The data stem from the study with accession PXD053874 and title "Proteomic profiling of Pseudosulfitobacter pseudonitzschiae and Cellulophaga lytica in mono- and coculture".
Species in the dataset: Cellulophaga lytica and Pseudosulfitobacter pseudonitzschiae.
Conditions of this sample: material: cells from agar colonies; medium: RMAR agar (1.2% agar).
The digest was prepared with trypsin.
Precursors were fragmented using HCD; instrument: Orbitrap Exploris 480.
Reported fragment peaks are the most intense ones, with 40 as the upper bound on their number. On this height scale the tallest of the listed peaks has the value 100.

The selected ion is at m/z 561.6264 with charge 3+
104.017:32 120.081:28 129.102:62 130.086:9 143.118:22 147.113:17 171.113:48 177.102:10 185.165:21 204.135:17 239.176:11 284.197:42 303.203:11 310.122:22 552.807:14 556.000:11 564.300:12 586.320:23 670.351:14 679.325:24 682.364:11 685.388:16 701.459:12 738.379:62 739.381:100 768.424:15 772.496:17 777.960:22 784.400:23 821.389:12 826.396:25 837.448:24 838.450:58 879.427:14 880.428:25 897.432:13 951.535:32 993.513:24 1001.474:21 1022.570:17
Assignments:
ion	m/z
y1	147.113
y5	564.300
y6	679.325
y7	826.396
y8	897.432
b6	586.320
b7	685.388
y1-H2O	129.102
y1-NH3	130.086
y8-H2O	879.427
b8-H2O	768.424
imm F	120.081
Best match: KGVSVDVTAFDTQSTK
Posterior probability: 90%
Molecular formula: C72H119N19O27
Intensity explained: 26%
Bonds covered: 7 of 15
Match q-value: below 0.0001
Protein: Peptidoglycan-binding lysin domain protein (Celly_0224, F0RH21)
Stretches of unproven order: K1-D6, T12-T15